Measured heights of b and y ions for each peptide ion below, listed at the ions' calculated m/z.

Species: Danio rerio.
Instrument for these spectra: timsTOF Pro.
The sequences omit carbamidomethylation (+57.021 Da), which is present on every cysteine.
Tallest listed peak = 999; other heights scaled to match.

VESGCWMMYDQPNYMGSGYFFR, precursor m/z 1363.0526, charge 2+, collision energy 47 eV
```text
peak 322.187 / 483 (y(2)),
peak 469.256 / 999 (y(3)),
peak 533.202 / 337 (b(5)),
peak 632.319 / 415 (y(4)),
peak 719.282 / 270 (b(6)),
peak 776.373 / 258 (y(6)),
peak 833.394 / 348 (y(7)),
peak 850.322 / 270 (b(7)),
peak 964.435 / 505 (y(8)),
peak 981.363 / 573 (b(8)),
peak 1127.498 / 123 (y(9)),
peak 1144.426 / 101 (b(9)),
peak 1259.453 / 258 (b(10)),
peak 1466.652 / 112 (y(12))
```

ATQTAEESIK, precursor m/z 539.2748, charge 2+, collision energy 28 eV
```text
peak 301.151 / 59 (b(3)),
peak 347.229 / 322 (y(3)),
peak 402.198 / 123 (b(4)),
peak 473.235 / 109 (b(5)),
peak 476.271 / 253 (y(4)),
peak 605.314 / 346 (y(5)),
peak 676.351 / 610 (y(6)),
peak 731.321 / 112 (b(7)),
peak 777.399 / 999 (y(7)),
peak 905.457 / 426 (y(8))
```

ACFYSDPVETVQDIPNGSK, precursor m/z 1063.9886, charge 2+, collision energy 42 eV
```text
peak 379.143 / 214 (b(3)),
peak 502.262 / 714 (y(5)),
peak 542.207 / 999 (b(4)),
peak 730.373 / 547 (y(7)),
peak 744.266 / 809 (b(6)),
peak 940.387 / 999 (b(8)),
peak 1058.548 / 452 (y(10))
```

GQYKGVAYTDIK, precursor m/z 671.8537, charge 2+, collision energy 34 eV
```text
peak 186.087 / 641 (b(2)),
peak 260.197 / 999 (y(2)),
peak 349.151 / 604 (b(3)),
peak 375.224 / 728 (y(3)),
peak 476.271 / 801 (y(4)),
peak 477.246 / 938 (b(4)),
peak 534.267 / 888 (b(5)),
peak 633.336 / 888 (b(6)),
peak 639.335 / 432 (y(5)),
peak 704.373 / 136 (b(7)),
peak 710.372 / 740 (y(6)),
peak 809.440 / 321 (y(7)),
peak 866.462 / 715 (y(8)),
peak 867.436 / 173 (b(8)),
peak 994.557 / 247 (y(9)),
peak 1083.510 / 111 (b(10)),
peak 1157.620 / 259 (y(10)),
peak 1196.595 / 111 (b(11))
```

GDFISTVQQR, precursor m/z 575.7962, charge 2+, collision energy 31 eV
```text
peak 303.178 / 241 (y(2)),
peak 320.124 / 581 (b(3)),
peak 431.236 / 304 (y(3)),
peak 433.208 / 232 (b(4)),
peak 520.240 / 154 (b(5)),
peak 530.305 / 259 (y(4)),
peak 621.288 / 154 (b(6)),
peak 631.352 / 949 (y(5)),
peak 718.384 / 999 (y(6)),
peak 831.468 / 322 (y(7)),
peak 848.415 / 41 (b(8)),
peak 978.537 / 168 (y(8))
```

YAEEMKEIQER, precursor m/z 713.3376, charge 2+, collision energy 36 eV
```text
peak 235.108 / 403 (b(2)),
peak 304.162 / 58 (y(2)),
peak 364.150 / 427 (b(3)),
peak 432.220 / 333 (y(3)),
peak 493.193 / 853 (b(4)),
peak 545.304 / 999 (y(4)),
peak 624.233 / 70 (b(5)),
peak 674.347 / 976 (y(5)),
peak 752.328 / 134 (b(6)),
peak 802.442 / 467 (y(6)),
peak 881.371 / 129 (b(7)),
peak 933.482 / 666 (y(7)),
peak 994.455 / 53 (b(8)),
peak 1062.525 / 111 (y(8)),
peak 1122.514 / 64 (b(9)),
peak 1191.567 / 263 (y(9))
```

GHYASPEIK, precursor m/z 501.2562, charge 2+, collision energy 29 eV
```text
peak 195.088 / 42 (b(2)),
peak 260.197 / 244 (y(2)),
peak 358.151 / 872 (b(3)),
peak 389.239 / 488 (y(3)),
peak 429.188 / 263 (b(4)),
peak 486.292 / 600 (y(4)),
peak 516.220 / 999 (b(5)),
peak 573.324 / 647 (y(5)),
peak 613.273 / 98 (b(6)),
peak 644.361 / 249 (y(6)),
peak 742.315 / 342 (b(7)),
peak 807.425 / 319 (y(7)),
peak 855.400 / 220 (b(8))
```

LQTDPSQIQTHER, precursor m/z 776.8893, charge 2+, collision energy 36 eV
```text
peak 242.150 / 765 (b(2)),
peak 304.162 / 829 (y(2)),
peak 343.198 / 723 (b(3)),
peak 441.220 / 244 (y(3)),
peak 458.225 / 999 (b(4)),
peak 542.268 / 287 (y(4)),
peak 555.277 / 457 (b(5)),
peak 642.309 / 276 (b(6)),
peak 670.327 / 213 (y(5)),
peak 770.368 / 276 (b(7)),
peak 783.411 / 128 (y(6)),
peak 883.452 / 170 (b(8)),
peak 911.469 / 191 (y(7)),
peak 998.501 / 117 (y(8)),
peak 1095.554 / 500 (y(9)),
peak 1210.581 / 319 (y(10)),
peak 1311.629 / 500 (y(11))
```

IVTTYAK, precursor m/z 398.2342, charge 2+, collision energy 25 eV
```text
peak 314.207 / 113 (b(3)),
peak 381.213 / 999 (y(3)),
peak 482.261 / 332 (y(4)),
peak 578.318 / 150 (b(5)),
peak 583.309 / 348 (y(5)),
peak 682.377 / 157 (y(6))
```